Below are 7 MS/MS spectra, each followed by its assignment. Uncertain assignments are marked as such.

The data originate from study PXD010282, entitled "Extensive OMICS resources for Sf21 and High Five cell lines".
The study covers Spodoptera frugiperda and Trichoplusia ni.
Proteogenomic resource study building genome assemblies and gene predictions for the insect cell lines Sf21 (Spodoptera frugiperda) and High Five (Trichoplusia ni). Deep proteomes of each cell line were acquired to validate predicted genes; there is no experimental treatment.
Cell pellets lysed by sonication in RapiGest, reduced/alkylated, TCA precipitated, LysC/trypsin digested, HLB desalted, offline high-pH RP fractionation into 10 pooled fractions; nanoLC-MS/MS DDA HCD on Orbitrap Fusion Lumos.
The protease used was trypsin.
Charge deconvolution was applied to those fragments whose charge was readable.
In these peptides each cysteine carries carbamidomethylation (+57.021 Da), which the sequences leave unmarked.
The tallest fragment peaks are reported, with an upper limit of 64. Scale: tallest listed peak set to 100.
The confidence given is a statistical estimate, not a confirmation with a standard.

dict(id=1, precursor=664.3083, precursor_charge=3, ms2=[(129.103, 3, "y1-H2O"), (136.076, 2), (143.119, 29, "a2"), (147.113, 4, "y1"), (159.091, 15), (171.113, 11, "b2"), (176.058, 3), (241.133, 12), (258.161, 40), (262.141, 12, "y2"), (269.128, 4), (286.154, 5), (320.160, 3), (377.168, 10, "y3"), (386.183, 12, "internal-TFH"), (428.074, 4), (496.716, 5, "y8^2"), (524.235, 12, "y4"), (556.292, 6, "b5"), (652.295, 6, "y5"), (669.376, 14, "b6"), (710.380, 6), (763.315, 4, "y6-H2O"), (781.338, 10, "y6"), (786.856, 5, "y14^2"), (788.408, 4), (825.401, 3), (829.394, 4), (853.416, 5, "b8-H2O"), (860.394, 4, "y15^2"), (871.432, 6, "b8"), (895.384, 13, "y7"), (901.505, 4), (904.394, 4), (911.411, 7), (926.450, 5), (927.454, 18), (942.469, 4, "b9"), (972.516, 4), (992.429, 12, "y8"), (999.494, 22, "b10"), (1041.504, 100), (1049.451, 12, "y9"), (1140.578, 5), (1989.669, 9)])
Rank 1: AVTFHLN[Deamidated]SAGPNEQFDDK 95%
Share of listed intensity explained: 45%

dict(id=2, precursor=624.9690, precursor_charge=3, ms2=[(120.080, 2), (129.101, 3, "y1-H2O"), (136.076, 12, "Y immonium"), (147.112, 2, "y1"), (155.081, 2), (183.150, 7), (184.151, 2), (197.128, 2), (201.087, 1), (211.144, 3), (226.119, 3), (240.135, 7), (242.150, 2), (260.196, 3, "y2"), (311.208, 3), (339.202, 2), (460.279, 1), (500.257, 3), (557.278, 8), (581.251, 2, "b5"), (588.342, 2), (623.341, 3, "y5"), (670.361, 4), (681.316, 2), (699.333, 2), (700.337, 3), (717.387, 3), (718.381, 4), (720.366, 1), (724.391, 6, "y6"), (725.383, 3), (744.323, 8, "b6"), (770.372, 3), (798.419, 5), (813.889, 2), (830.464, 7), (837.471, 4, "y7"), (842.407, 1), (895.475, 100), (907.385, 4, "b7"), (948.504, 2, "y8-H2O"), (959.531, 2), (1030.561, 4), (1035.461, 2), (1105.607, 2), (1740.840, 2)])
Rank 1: KYSSDYYQ[Deamidated]LTAEYLK 85%; else another sequence or form 15%
Share of listed intensity explained: 19% | Protein: Transmembrane protein 214 (LOC113502830, A0A7E5WJ62) | Location: 604-618

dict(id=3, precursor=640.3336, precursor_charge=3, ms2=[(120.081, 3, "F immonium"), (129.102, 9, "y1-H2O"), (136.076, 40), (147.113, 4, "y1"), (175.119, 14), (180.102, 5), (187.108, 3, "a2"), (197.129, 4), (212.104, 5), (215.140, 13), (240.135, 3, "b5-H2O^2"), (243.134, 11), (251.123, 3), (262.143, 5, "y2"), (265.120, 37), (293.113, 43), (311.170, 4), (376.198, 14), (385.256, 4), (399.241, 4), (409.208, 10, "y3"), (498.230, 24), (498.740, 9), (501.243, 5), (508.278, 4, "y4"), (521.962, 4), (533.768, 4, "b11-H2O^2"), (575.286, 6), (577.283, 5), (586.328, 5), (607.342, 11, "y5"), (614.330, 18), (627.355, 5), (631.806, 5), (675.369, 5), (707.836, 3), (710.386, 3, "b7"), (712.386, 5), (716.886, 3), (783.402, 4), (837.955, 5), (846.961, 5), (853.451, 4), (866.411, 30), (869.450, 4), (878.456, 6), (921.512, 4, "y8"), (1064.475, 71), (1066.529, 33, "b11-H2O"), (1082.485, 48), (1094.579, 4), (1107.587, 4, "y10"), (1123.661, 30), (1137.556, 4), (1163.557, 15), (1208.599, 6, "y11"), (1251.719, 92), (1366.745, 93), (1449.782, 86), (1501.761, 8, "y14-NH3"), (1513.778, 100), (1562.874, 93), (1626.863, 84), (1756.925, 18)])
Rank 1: VDGKPNVTGESNIVVFDK selected as M+1 85%; else another sequence or form 15%
Share of listed intensity explained: 9% | Protein: Uncharacterized protein LOC113492659 (LOC113492659, A0A7E5VCP4) | Location: 209-226

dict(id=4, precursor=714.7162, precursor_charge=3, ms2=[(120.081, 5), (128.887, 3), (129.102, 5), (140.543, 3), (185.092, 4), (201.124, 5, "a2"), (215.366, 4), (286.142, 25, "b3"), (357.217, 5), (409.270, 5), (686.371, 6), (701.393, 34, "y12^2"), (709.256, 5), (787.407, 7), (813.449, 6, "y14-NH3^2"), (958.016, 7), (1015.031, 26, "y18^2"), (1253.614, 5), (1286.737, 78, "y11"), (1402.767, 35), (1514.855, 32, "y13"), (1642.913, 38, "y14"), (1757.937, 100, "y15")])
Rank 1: IDGVDQLN[Deamidated]NILVIGMTNRR 45%; else IDGVDQLNN[Deamidated]ILVIGMTNRR 20%; else IDGVDQLNNILVIGMTN[Deamidated]RR 20%; else another sequence or form 15%

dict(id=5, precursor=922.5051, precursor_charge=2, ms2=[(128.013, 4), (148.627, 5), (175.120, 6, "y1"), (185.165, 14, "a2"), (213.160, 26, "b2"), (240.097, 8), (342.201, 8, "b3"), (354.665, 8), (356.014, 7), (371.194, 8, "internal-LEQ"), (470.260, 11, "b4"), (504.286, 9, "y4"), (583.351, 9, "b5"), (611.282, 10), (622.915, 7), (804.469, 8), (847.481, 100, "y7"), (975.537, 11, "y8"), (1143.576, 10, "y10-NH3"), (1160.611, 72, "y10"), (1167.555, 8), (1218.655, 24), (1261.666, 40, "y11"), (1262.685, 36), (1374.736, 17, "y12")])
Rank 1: VLEQLTGQQPVFSK[Carbamyl]AR 85%; else another sequence or form 15%
Share of listed intensity explained: 73%

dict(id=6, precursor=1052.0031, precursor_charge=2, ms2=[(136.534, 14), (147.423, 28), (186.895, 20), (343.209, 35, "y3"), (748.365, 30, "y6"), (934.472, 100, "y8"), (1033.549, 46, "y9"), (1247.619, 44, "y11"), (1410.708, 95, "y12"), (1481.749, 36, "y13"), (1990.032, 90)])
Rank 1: STSSGTTAYDVVSVNYQPAR 90%
Share of listed intensity explained: 72% | Protein: Guanine nucleotide-binding protein-like 1 (LOC113508902, A0A7E5X570) | Location: 31-50 | Specificity: one end was not made by the enzyme

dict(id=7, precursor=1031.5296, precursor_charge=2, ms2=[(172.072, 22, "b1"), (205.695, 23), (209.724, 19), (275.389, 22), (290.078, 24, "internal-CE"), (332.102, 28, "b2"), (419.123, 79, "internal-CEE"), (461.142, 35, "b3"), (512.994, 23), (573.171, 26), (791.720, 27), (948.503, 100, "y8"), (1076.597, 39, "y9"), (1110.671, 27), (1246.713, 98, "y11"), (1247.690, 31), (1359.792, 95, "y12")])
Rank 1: [Carbamyl]-QCEEIIAVKPDIVFTEK 40%; else another sequence or form 60%